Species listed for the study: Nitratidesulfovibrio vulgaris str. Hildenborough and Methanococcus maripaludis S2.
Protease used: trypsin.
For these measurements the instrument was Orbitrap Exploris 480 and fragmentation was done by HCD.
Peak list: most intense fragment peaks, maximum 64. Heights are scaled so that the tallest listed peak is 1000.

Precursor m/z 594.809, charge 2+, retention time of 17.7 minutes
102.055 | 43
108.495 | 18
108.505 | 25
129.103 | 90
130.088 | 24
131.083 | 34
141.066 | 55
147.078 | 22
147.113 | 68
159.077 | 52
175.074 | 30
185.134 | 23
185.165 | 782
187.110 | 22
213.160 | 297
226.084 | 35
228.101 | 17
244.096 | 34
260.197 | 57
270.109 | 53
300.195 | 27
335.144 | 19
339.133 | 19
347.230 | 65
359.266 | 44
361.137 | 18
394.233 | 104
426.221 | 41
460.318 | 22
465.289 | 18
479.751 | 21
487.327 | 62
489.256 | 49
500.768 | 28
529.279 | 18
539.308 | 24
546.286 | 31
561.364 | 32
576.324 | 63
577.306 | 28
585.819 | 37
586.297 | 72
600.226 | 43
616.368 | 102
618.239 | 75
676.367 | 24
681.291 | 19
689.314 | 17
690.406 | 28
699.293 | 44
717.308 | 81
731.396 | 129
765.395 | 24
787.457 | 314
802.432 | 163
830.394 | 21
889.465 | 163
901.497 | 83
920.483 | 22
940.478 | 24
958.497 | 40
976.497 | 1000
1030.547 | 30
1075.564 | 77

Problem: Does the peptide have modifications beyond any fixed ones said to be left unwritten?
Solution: None to report.

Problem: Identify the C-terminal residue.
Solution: Residue: lysine (K).

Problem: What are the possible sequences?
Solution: GTENPETISIK (0.99)

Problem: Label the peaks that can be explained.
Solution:
m/z 102.06: immonium E
m/z 129.10: y1-H2O
m/z 130.09: y1-NH3
m/z 131.08: a2
m/z 141.07: b2-H2O
m/z 147.11: y1
m/z 159.08: b2
m/z 260.20: y2
m/z 270.11: b3-H2O
m/z 347.23: y3
m/z 394.23: y7++
m/z 460.32: y4
m/z 561.36: y5
m/z 586.30: parent-NH3++
m/z 690.41: y6
m/z 787.46: y7
m/z 901.50: y8
m/z 1030.55: y9
Probably mixed in: LVSSADEGAVLK, charge 2, m/z 594.83; its peaks: b2 213.16, b3 300.20, y3 359.27, y5 487.33, y6 616.37, y7 731.40, y8 802.43, b9 830.39, y9 889.47, y10 976.50, y11 1075.56